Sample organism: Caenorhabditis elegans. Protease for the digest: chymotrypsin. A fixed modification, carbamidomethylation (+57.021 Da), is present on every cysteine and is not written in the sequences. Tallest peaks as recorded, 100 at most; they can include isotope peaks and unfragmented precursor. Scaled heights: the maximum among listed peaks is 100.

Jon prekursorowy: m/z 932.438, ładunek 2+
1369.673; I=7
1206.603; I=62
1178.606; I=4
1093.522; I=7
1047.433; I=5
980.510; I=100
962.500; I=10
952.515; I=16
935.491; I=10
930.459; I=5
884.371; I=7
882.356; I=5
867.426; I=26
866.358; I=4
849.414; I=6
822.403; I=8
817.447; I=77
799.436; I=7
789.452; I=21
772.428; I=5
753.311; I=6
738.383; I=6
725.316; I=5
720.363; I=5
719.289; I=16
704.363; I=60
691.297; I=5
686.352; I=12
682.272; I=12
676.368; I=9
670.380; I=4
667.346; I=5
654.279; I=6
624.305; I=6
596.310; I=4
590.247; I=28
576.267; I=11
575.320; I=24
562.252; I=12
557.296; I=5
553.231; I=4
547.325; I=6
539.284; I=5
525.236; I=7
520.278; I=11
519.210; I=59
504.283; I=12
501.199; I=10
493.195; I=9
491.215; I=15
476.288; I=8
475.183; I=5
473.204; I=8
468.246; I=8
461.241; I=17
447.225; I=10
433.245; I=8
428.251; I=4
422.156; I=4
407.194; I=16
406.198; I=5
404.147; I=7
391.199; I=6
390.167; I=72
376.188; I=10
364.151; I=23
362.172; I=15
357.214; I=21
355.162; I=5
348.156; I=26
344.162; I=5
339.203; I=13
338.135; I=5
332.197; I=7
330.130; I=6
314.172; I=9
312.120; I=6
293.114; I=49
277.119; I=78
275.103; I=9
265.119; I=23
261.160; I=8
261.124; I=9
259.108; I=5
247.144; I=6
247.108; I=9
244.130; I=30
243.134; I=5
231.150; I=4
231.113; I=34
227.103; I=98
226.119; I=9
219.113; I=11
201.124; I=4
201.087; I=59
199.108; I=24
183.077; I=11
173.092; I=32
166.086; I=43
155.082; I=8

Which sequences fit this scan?
KDIFAEIYPEYEAEF, confident, 98%

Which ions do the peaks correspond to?
166.086 [y1] | 173.092 [int AE-CO] | 183.077 [int AE-H2O] | 201.087 [int AE] | 219.113 [int FA] | 226.119 [b2-H2O] | 227.103 [b2-NH3] | 243.134 [int EI] | 244.130 [b2] | 261.124 [int YP] | 261.160 [int IF] | 265.119 [int EY-CO] | 275.103 [int EY-H2O] | 277.119 [y2-H2O] | 293.114 [int EY] | 312.120 [int EAE-H2O] | 314.172 [int AEI] | 330.130 [int EAE] | 332.197 [int IFA] | 339.203 [b3-H2O] | 348.156 [y3-H2O] | 357.214 [b3] | 364.151 [int YEA] | 376.188 [int DIF] | 390.167 [int YPE] | 404.147 [int EYE-H2O] | 406.198 [int EIY] | 422.156 [int EYE] | 447.225 [int DIFA] | 461.241 [int IFAE] | 476.288 [a4] | 493.195 [int EYEA] | 504.283 [b4] | 519.210 [int PEYE] | 539.284 [b9^2+] | 547.325 [a5] | 553.231 [int YPEY] | 575.320 [b5] | 590.247 [int PEYEA] | 676.368 [a6] | 686.352 [b6-H2O] | 704.363 [b6] | 719.289 [int PEYEAE] | 789.452 [a7] | 799.436 [b7-H2O] | 817.447 [b7] | 866.358 [y7-H2O] | 884.371 [y7] | 952.515 [a8] | 962.500 [b8-H2O] | 980.510 [b8] | 1047.433 [y8] | 1178.606 [a10] | 1206.603 [b10] | 1369.673 [b11]